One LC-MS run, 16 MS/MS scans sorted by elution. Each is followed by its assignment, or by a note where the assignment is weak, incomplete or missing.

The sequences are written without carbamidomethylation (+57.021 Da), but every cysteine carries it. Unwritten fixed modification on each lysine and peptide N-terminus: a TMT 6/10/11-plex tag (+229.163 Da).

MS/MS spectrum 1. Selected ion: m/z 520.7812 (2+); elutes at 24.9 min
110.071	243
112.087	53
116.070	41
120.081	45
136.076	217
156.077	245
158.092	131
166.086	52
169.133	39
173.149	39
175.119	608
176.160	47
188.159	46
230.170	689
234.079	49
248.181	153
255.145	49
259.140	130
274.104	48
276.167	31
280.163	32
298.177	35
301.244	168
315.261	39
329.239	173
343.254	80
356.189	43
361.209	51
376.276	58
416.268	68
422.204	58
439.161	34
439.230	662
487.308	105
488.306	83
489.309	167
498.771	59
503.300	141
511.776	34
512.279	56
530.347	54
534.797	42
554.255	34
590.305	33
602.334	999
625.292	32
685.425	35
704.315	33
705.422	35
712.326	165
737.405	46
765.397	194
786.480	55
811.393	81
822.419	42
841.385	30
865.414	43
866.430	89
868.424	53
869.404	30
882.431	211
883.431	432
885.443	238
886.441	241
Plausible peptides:
1. VSADYTR | 99%
Modifications: only the fixed ones
Calculated mass: 1039.5501 Da
Matched intensity: 56%
Ion assignments: b4 (602.334), cleaved tag (230.170), y3 (439.230), y1 (175.119), imm(Y) (136.076), b5 (765.397), b1 (329.239), a1 (301.244), y6 (712.326), y1-NH3 (158.092), y2-NH3 (259.140), b3 (487.308), b2 (416.268), y3-NH3 (422.204), imm(R-NH3) (112.087), SAD internal (274.104), a5 (737.405), precursor-H2O++ (511.776), y4 (554.255), y5 (625.292), y2 (276.167)

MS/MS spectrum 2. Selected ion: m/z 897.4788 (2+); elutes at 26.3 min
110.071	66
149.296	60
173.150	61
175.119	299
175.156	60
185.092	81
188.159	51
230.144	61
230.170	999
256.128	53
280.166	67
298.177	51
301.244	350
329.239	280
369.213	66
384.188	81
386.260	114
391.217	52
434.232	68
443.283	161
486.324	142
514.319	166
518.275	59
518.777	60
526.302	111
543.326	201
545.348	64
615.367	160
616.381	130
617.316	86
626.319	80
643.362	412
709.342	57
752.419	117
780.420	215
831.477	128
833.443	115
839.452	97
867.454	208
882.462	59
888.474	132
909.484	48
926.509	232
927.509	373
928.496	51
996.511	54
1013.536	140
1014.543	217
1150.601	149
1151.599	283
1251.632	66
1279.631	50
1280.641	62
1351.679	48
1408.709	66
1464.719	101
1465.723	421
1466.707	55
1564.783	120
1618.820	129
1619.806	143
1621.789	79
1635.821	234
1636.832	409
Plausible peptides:
1. VGGAEHSPASQPSLAR picked at isotope +1 | 99%
Modifications: only the fixed ones
Calculated mass: 1791.9430 Da
Matched intensity: 72%
Ion assignments: cleaved tag (230.170), y15 13C (1465.723), b5 (643.362), y9 13C (927.509), a1 (301.244), y1 (175.119), y11 13C (1151.599), b1 (329.239), y9 (926.509), y10 13C (1014.543), b6 (780.420), b7 (867.454), y5 (543.326), b4 (514.319), b3 (443.283), a5 (615.367), y11 (1150.601), a4 (486.324), y10 (1013.536), precursor-NH3++ (888.474), b2 (386.260), y5-NH3 (526.302), y15 (1464.719), a7 (839.452), PASQ internal (384.188), SP internal (185.092), PSL-H2O internal (280.166), imm(H) (110.071), PSLA internal (369.213), y12 13C (1280.641), b9++ 13C (518.777), b9++ (518.275), y10-NH3 (996.511), SPA internal (256.128), PSL internal (298.177), y12 (1279.631), y9-NH3 (909.484)

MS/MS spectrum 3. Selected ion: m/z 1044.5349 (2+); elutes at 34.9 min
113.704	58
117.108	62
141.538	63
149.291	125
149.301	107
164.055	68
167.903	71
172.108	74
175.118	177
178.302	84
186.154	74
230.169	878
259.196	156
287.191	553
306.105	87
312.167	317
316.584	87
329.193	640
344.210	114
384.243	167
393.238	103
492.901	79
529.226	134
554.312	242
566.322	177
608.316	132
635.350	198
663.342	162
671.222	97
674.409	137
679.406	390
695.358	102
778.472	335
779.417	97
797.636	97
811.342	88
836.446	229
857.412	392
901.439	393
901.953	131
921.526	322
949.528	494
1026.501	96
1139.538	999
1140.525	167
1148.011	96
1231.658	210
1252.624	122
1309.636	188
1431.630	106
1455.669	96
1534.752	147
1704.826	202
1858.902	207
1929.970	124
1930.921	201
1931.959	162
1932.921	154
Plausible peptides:
1. GPP[+15.9949]GPQGLPGQP[+15.9949]GTAGEPGR | 40%
2. something unlisted | 60%
Ion assignments: y12 (1139.538), cleaved tag (230.169), y3 (329.193), b1 (287.191), b8 (949.528), y19++ (901.439), y9 (857.412), a8 (921.526), y3-NH3 (312.167), b4 (554.312), b7 (836.446), b11 (1231.658), y18 (1704.826), y14 (1309.636), y1 (175.118), b2 (384.243), a1 (259.196), y16 (1534.752), P[+15.9949]GTAGE internal (529.226), y13 (1252.624), b6 (779.417)

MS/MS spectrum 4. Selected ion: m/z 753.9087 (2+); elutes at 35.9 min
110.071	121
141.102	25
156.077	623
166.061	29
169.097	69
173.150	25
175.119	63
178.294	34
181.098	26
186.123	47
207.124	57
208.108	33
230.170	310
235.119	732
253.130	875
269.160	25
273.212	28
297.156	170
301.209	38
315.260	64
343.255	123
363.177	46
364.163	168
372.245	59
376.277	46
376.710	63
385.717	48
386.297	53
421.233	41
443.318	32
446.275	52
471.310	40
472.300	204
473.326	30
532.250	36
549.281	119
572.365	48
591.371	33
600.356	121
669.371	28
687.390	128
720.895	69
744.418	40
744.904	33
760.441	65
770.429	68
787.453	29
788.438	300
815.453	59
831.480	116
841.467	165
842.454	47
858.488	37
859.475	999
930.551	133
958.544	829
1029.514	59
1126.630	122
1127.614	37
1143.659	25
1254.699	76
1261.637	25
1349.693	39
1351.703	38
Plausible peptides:
1. LEQSTAVPAQPH | 99%
Modifications: only the fixed ones
Calculated mass: 1505.8041 Da
Matched intensity: 84%
Ion assignments: b6 (859.475), y2 (253.130), b7 (958.544), y2-H2O (235.119), y1 (156.077), cleaved tag (230.170), b5 (788.438), b2 (472.300), PAQ internal (297.156), y3-NH3 (364.163), b6-H2O (841.467), a7 (930.551), b4 (687.390), b1 (343.255), b9 (1126.630), imm(H) (110.071), b3 (600.356), y5 (549.281), a6 (831.480), b10 (1254.699), PA internal (169.097), b5-H2O (770.429), a5 (760.441), a1 (315.260), a3 (572.365), b6-NH3 (842.454), y3-H2O (363.177), y5-NH3 (532.250), precursor-H2O++ (744.904), b4-H2O (669.371), PA-CO internal (141.102)

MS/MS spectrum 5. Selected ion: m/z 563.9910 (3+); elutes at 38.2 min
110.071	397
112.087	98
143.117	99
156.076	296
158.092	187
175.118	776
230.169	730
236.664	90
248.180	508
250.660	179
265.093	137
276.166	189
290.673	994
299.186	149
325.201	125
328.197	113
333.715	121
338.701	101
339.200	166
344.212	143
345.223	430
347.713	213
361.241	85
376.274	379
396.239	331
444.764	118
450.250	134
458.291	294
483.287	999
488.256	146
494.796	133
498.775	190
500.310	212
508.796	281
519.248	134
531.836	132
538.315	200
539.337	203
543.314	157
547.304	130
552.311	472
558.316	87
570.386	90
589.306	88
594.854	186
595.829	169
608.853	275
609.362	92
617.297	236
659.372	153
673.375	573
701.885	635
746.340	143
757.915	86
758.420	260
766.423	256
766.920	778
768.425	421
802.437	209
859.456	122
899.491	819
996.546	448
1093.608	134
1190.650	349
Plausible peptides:
1. NRPPPPQSLEGLR | 99%
Modifications: only the fixed ones
Calculated mass: 1688.9525 Da
Matched intensity: 63%
Ion assignments: b2-NH3 (483.287), b3-NH3++ (290.673), y8 (899.491), y1 (175.118), cleaved tag (230.169), b11++ (701.885), b10++ (673.375), b8++ (552.311), y9 (996.546), y3 (345.223), y11 (1190.650), b5++ (396.239), b7++ (508.796), b9++ (608.853), b12++ (758.420), b4++ (347.713), b2 (500.310), y7 (802.437), y9++ (498.775), y1-NH3 (158.092), b2++ (250.660), y11++ (595.829), b4-NH3++ (339.200), b3++ (299.186), b1 (344.212), y8++ (450.250), y10 (1093.608), y10++ (547.304), b6++ (444.764), y3-NH3 (328.197), imm(R-NH3) (112.087), precursor-NH3+++ (558.316)

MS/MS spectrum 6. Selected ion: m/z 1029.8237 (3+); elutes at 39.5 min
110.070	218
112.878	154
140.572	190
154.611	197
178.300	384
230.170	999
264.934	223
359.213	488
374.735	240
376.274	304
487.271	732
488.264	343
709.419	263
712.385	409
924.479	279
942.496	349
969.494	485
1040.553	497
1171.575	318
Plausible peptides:
1. EQPQQTVMPDHSQ[+0.9840]SASHMETTMK | 80%
2. EQPQQTVMPDHSQSASHMETTMK picked at isotope +1 | 10%
The 1 Da shift has two readings: isotope or deamidation.
Ion assignments (top candidate): cleaved tag (230.170), b2 (487.271), b7 (1040.553), b1 (359.213), y6 (969.494), b4 (712.385), b8 (1171.575), y1 (376.274), b6-NH3 (924.479), y4 (709.419), imm(H) (110.070)

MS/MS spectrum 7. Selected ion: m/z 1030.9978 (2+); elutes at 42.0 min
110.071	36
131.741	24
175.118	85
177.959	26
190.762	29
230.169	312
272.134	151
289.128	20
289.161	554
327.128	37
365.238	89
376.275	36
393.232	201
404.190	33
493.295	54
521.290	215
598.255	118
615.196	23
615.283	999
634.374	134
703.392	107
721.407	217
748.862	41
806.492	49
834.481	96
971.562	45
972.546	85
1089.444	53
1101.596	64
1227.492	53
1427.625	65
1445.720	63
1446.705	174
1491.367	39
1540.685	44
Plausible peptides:
1. YQLSIHETEDPNDNR picked at isotope +1 | 99%
Modifications: only the fixed ones
Calculated mass: 2058.9810 Da
Matched intensity: 82%
Ion assignments: y5 (615.283), y2 (289.161), cleaved tag (230.169), b4 (721.407), b2 (521.290), b1 (393.232), y2-NH3 (272.134), b3 (634.374), y5-NH3 (598.255), b4-H2O (703.392), b5 (834.481), a1 (365.238), y1 (175.118), b10 (1445.720), a2 (493.295), y9 (1089.444), a5 (806.492), DPN internal (327.128), imm(H) (110.071), y3 (404.190)

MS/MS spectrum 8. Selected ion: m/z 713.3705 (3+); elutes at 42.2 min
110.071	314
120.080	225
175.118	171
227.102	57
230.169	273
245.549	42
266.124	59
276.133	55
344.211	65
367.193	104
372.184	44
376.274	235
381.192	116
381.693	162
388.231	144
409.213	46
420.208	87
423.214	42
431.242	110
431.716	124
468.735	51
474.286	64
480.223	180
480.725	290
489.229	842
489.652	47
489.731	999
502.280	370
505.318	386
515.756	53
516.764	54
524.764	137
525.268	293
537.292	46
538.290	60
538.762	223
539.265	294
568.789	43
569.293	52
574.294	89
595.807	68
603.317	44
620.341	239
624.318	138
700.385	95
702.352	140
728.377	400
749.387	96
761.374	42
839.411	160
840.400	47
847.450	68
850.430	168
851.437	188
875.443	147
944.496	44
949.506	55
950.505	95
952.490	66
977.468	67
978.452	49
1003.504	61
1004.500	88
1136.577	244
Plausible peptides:
1. YGSSHTDVIVTEN[+0.9840]EK | 99%
Modifications: deamidation on N13
Calculated mass: 2137.0945 Da
Matched intensity: 49%
Ion assignments: b7++ 13C (489.731), b7++ (489.229), y2 (505.318), imm(H) (110.071), b8++ 13C (539.265), cleaved tag (230.169), y3 (620.341), y1 (376.274), b8++ (538.762), b7-H2O++ (480.223), y5 (850.430), b4 (624.318), b6++ (431.716), b5++ (381.192), y4 (749.387), y6 (949.506), b3 (537.292), y3-NH3 (603.317), b5-H2O++ (372.184), b5 (761.374)

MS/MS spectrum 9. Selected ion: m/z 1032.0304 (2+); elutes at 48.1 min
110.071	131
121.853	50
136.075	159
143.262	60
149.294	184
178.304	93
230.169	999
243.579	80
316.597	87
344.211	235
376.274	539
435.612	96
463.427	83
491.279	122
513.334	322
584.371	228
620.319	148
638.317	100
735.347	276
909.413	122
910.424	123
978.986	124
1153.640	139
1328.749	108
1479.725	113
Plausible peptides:
1. NFEDSSPETLEAHK picked at isotope +1 | 99%
Modifications: only the fixed ones
Calculated mass: 2061.0420 Da
Matched intensity: 72%
Ion assignments: cleaved tag (230.169), y1 (376.274), y2 (513.334), b4 (735.347), b1 (344.211), y3 (584.371), b3 (620.319), y8 (1153.640), imm(H) (110.071), b6 13C (910.424), b2 (491.279), b6 (909.413)

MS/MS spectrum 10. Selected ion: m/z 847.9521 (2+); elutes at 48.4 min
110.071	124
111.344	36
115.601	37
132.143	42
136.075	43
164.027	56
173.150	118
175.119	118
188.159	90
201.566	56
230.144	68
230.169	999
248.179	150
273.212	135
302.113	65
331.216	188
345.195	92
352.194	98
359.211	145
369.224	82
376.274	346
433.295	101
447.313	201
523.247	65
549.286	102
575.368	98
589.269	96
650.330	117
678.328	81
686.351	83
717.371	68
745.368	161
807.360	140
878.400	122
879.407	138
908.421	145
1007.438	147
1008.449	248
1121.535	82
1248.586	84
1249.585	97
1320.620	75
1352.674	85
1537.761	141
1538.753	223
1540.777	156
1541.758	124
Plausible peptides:
1. EW[+3.9949]EEAELQAK | 90%
Modifications: oxidation to kynurenine on W2
Calculated mass: 1693.8929 Da
Matched intensity: 46%
Ion assignments: cleaved tag (230.169), y1 (376.274), y2 (447.313), a1 (331.216), b6 (1007.438), b1 (359.211), b4 (807.360), b5 (878.400), a3 (650.330), b2 (549.286), y3 (575.368), b8 13C (1249.585), b8 (1248.586), b3 (678.328)

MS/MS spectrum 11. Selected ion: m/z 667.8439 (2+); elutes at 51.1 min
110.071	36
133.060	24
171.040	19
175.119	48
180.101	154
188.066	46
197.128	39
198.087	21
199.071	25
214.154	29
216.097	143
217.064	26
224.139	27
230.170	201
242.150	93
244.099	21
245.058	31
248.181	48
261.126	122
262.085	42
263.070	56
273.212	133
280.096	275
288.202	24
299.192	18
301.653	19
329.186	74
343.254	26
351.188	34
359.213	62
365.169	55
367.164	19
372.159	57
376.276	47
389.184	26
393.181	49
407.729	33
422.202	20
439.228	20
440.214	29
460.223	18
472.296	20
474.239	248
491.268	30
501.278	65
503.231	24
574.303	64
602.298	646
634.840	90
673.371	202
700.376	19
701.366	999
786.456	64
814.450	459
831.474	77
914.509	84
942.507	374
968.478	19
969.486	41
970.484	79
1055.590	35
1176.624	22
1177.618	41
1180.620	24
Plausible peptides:
1. EDQVIQLM[+15.9949]N | 99%
Modifications: oxidation on M8
Calculated mass: 1333.6751 Da
Matched intensity: 72%
Ion assignments: b4 (701.366), b3 (602.298), b5 (814.450), b6 (942.507), y2 (280.096), b2 (474.239), a4 (673.371), cleaved tag (230.170), y2-CH4SO (216.097), LM[+15.9949] internal (261.126), IQ internal (242.150), a6 (914.509), a3 (574.303), a5 (786.456), b1 (359.213), y2-NH3 (263.070), y3 (393.181), y2-H2O (262.085), b7 (1055.590), IQ-CO internal (214.154), QLM[+15.9949] internal (389.184), y1 (133.060), y4-H2O (503.231)

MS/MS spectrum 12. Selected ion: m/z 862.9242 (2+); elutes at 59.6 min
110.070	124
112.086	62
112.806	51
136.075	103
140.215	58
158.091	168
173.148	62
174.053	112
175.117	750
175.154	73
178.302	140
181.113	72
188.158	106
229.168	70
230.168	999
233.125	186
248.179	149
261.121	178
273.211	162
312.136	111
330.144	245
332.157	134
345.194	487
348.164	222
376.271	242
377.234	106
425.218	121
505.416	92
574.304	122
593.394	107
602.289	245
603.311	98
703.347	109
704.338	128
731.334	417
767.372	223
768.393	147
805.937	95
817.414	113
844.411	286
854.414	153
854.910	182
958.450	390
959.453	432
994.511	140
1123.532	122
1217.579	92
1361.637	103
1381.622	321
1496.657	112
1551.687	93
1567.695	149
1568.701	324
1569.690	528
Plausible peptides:
1. DQEELNPYAAW[+3.9949]R | 90%
Modifications: oxidation to kynurenine on W11
Calculated mass: 1723.8369 Da
Matched intensity: 53%
Ion assignments: cleaved tag (230.168), y1 (175.117), b1 (345.194), b6 13C (959.453), b4 (731.334), b6 (958.450), b5 (844.411), b3 (602.289), y6 (767.372), y2-NH3 (348.164), precursor-NH3++ 13C (854.910), y1-NH3 (158.091), precursor-NH3++ (854.414), y8 (994.511), PYA internal (332.157), a3 (574.304), y9 (1123.532), imm(Y) (136.075), imm(R-NH3) (112.086)

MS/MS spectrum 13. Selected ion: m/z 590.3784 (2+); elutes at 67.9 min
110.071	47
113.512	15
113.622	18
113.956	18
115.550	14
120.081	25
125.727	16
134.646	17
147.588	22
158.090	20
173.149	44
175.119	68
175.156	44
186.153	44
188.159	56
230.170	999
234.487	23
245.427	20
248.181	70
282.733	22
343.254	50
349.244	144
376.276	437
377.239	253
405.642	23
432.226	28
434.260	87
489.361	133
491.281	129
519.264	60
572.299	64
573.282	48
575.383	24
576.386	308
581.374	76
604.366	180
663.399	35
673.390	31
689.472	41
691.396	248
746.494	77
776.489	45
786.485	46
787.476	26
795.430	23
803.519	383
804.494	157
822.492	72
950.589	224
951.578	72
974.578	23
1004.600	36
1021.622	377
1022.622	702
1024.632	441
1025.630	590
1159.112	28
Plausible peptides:
1. FGGLSIK | 99%
Modifications: only the fixed ones
Calculated mass: 1178.7429 Da
Matched intensity: 49%
Ion assignments: cleaved tag (230.170), y1 (376.276), y6 (803.519), y3 (576.386), b1 (377.239), b5 (691.396), b4 (604.366), a1 (349.244), y2 (489.361), b3 (491.281), b2 (434.260), y5 (746.494), precursor-H2O++ (581.374), y4 (689.472), a5 (663.399), b5-H2O (673.390), imm(F) (120.081)

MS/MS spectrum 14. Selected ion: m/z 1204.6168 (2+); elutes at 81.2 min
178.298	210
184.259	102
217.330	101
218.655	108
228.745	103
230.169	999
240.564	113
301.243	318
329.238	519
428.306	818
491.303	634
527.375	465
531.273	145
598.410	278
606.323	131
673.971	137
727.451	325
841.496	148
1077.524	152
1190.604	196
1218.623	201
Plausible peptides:
1. VVVAENFDDIVNEEDKD | 99%
Modifications: only the fixed ones
Calculated mass: 2407.2160 Da
Matched intensity: 84%
Ion assignments: cleaved tag (230.169), b2 (428.306), y2 (491.303), b1 (329.238), b3 (527.375), b5 (727.451), a1 (301.243), b4 (598.410), b9 (1218.623), y8 (1190.604), y7 (1077.524), b6 (841.496), y3 (606.323)

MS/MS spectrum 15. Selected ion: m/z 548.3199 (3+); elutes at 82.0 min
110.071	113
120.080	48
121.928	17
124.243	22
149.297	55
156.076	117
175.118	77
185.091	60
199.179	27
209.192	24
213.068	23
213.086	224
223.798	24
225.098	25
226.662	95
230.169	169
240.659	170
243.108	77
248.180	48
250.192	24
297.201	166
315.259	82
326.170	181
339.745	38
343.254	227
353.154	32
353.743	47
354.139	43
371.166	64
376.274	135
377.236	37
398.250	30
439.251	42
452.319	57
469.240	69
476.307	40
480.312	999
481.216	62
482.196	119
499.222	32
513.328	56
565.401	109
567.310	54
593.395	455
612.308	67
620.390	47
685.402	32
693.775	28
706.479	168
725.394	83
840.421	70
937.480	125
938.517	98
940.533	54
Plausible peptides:
1. IHLLPDLLQQSH | 99%
Modifications: only the fixed ones
Calculated mass: 1641.9405 Da
Matched intensity: 78%
Ion assignments: b2 (480.312), b3 (593.395), b1 (343.254), PD internal (213.086), LPD internal (326.170), b2++ (240.659), cleaved tag (230.169), b4 (706.479), b3++ (297.201), y4-NH3 (482.196), y1 (156.076), imm(H) (110.071), a3 (565.401), y6 (725.394), a1 (315.259), y2 (243.108), y7 (840.421), y8++ (469.240), y5 (612.308), y3 (371.166), y4-H2O (481.216), PD-CO internal (185.091), a2 (452.319), PDLLQ internal (567.310), b4++ (353.743), y3-NH3 (354.139), LLPD internal (439.251), y4 (499.222), y3-H2O (353.154), y2-H2O (225.098)

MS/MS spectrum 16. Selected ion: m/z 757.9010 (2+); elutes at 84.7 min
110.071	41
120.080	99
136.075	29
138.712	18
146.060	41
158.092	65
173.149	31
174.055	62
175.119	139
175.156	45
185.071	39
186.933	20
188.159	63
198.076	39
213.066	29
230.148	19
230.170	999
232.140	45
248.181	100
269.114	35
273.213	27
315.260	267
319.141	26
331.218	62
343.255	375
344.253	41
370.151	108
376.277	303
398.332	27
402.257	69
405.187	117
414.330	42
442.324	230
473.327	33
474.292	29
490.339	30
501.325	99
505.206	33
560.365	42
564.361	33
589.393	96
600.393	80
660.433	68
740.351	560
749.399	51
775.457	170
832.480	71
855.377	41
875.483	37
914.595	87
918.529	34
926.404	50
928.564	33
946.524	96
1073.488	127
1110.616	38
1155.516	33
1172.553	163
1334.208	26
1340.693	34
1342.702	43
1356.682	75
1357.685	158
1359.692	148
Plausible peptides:
1. IVFADGNFW[+3.9949]GR | 90%
Modifications: oxidation to kynurenine on W9
Calculated mass: 1513.7881 Da
Matched intensity: 63%
Ion assignments: cleaved tag (230.170), y6 (740.351), b1 (343.255), a1 (315.260), b2 (442.324), b5 (775.457), y10 (1172.553), y1 (175.119), y9 (1073.488), y3-NH3 (405.187), imm(F) (120.080), b7 (946.524), b3 (589.393), b6 (832.480), b4 (660.433), y1-NH3 (158.092), precursor-NH3++ (749.399), y2 (232.140), a2 (414.330), y7 (855.377), a7 (918.529), b10 (1340.693), y10-NH3 (1155.516), GNF internal (319.141)

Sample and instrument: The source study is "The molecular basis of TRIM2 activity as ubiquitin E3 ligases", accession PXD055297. Species listed for the study: Homo sapiens and Mus musculus. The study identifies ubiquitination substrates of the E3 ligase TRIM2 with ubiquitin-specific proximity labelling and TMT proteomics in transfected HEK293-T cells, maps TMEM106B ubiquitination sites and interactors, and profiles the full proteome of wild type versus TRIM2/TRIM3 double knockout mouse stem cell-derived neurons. Lysis, reduction/alkylation, SP3 trypsin digestion, TMT isobaric labelling, pooling, offline high pH reversed-phase fractionation; nanoLC C18 with DDA on Orbitrap Fusion Lumos, positive mode. Experimental condition: method: TMT isobaric labelling, high pH reversed-phase fractionation, nanoLC-MS/MS DDA; fraction: fraction 7. Enzyme used for proteolysis: trypsin. Note that fragmentation was by HCD.